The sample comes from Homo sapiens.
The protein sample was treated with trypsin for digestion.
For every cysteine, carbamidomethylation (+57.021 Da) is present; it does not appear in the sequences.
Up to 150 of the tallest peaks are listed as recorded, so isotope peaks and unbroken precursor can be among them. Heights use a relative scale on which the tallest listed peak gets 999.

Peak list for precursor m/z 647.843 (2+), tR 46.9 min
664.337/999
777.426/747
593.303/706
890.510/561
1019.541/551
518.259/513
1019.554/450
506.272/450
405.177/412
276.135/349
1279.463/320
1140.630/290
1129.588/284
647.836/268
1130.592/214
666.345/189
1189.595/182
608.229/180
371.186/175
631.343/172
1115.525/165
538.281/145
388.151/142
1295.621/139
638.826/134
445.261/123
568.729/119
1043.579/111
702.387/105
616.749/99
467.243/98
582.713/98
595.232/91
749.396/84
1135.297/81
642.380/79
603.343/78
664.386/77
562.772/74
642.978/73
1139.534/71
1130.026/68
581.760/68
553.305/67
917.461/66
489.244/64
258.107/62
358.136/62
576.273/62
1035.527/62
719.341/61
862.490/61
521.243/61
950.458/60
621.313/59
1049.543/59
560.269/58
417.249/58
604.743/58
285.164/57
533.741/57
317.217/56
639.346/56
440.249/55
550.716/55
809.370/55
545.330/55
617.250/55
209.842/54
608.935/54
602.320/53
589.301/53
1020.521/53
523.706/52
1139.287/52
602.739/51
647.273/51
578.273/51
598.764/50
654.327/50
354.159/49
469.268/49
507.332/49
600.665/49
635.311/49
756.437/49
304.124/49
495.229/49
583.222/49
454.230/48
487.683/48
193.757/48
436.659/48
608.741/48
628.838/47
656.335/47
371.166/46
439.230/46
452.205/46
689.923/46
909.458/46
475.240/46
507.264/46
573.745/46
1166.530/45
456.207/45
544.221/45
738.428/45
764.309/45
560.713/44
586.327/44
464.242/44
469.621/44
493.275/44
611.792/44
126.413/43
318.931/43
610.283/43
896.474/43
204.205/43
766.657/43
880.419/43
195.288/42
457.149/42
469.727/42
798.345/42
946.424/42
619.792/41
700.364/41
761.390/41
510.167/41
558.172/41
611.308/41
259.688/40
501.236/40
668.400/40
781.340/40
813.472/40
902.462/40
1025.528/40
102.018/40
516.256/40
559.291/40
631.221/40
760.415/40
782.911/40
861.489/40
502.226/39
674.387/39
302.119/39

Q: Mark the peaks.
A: 506.272 -> y4, 593.303 -> y5, 664.337 -> y6, 777.426 -> y7, 890.510 -> y8, 1019.554 -> y9, 276.135 -> b2, 405.177 -> b3, 518.259 -> b4, 631.343 -> b5, 702.387 -> b6, 489.244 -> y4-NH3, 576.273 -> y5-NH3, 388.151 -> b3-NH3, 501.236 -> b4-NH3, 674.387 -> a6, 258.107 -> int. QE

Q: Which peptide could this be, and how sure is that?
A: FQELLASPAYR, 99%